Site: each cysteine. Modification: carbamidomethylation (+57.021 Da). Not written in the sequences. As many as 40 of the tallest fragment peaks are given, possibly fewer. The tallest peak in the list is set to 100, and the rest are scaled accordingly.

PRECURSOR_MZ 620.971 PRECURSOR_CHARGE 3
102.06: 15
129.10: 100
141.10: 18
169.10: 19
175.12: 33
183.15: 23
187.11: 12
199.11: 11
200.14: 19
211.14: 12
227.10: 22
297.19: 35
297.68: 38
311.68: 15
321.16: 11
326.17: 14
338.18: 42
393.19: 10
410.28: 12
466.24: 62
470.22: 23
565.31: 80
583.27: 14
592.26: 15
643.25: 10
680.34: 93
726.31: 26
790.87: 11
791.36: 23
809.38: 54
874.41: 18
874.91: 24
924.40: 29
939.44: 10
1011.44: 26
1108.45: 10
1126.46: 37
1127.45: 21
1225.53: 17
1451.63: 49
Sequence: LPAKPEVS[+27.9949]SDEDVQYR
Est. probability: 0.85
Other possibilities: other (0.15)
Modifications: formylation on S8; Theoretical neutral mass: 1859.8901 Da; From protein: Trifunctional enzyme subunit alpha, mitochondrial (Hadha, Q8BMS1); Location: 661-676
Peak identities:
y5 680.34
y4 565.31
y3 466.24
y6 809.38
y12 1451.63
y2 338.18
y9 1126.46
internal-PAK 297.19
y1 175.12
y7 924.40
y12(2+) 726.31
y8 1011.44
y15(2+) 13C 874.91
y6-H2O 791.36
a2 183.15
internal-PE 227.10
internal-AK 200.14
internal-PA 169.10
y15(2+) 874.41
internal-PA-CO 141.10
y10 1225.53
imm(E) 102.06
internal-PEV 326.17
y15(3+) 583.27
b2 211.14
b4 410.28
internal-PE-CO 199.11
y2-NH3 321.16
y9-H2O 1108.45

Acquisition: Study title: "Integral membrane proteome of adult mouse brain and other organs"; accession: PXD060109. The sample was obtained from Mus musculus. Recorded for this sample: genotype: wild type; material: heart; extract: integral membrane fraction (carbonate-extracted); time: adult. Digest: trypsin.